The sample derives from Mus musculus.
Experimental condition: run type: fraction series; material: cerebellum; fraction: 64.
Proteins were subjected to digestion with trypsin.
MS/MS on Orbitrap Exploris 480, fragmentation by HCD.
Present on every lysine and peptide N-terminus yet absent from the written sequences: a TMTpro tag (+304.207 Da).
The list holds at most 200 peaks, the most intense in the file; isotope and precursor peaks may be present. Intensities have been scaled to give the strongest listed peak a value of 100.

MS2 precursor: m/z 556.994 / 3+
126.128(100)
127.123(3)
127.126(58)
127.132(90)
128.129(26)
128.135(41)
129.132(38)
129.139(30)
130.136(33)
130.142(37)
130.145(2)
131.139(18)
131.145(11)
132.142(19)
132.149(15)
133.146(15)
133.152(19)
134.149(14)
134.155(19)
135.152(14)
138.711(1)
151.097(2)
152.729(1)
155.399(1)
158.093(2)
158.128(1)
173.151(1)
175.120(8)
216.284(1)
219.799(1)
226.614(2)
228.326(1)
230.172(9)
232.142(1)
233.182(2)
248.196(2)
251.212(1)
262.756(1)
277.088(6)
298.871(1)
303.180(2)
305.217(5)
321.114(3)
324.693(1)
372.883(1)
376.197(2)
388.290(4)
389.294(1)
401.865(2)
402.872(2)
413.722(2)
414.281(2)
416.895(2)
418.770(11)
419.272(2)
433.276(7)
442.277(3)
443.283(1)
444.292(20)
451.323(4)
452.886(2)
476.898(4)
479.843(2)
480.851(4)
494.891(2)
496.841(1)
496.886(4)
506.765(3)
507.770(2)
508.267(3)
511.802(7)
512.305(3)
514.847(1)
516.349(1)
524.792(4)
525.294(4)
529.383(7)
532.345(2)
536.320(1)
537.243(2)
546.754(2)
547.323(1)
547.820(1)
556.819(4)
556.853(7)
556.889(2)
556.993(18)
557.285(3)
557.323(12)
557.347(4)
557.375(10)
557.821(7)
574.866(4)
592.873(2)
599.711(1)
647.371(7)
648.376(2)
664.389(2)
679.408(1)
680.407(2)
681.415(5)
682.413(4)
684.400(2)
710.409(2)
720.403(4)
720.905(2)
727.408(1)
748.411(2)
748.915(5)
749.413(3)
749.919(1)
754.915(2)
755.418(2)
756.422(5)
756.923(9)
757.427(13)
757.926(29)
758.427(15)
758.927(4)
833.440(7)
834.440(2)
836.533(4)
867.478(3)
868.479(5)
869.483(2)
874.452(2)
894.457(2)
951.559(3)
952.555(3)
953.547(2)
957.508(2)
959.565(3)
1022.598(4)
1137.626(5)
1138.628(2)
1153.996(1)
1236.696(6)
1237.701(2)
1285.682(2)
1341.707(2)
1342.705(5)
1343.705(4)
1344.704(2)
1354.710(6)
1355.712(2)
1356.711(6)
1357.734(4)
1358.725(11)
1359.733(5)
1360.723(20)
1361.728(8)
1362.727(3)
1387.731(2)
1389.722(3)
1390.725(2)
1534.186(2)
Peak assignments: 175.120 y1 | 232.142 y2 | 303.180 y3 | 836.533 y5 | 418.770 y5++ | 951.559 y6 | 1022.598 y7 | 511.802 y7++ | 1137.626 y8 | 1236.696 y9 | 433.276 b1 | 532.345 b2 | 647.371 b3 | 833.440 b5 | 158.093 y1-NH3 | 710.409 b8-H2O++ | 556.993 precursor+++ | 305.217 whole tag | 126.128 tag reporter | 127.123 tag reporter | 127.126 tag reporter | 127.132 tag reporter | 128.129 tag reporter | 128.135 tag reporter | 129.132 tag reporter | 129.139 tag reporter | 130.136 tag reporter | 130.142 tag reporter | 130.145 tag reporter | 131.139 tag reporter | 131.145 tag reporter | 132.142 tag reporter | 132.149 tag reporter | 133.146 tag reporter | 133.152 tag reporter | 134.149 tag reporter | 134.155 tag reporter | 135.152 tag reporter | 419.272 y5++ isotope | 512.305 y7++ isotope | 557.323 precursor+++ isotope | 648.376 b3 isotope | 834.440 b5 isotope | 952.555 y6 isotope | 1138.628 y8 isotope | 1237.701 y9 isotope
Best match: QVDADTKAGR
Conf.: secure
Formula: C58[13C]14H123N17[15N]4O23; Calculated monoisotopic mass: 1667.9452 Da; Share of listed intensity explained: 64%; Backbone bonds with an ion: 8 of 9; Taxon: Mus musculus; Order taken from the database: T6-K7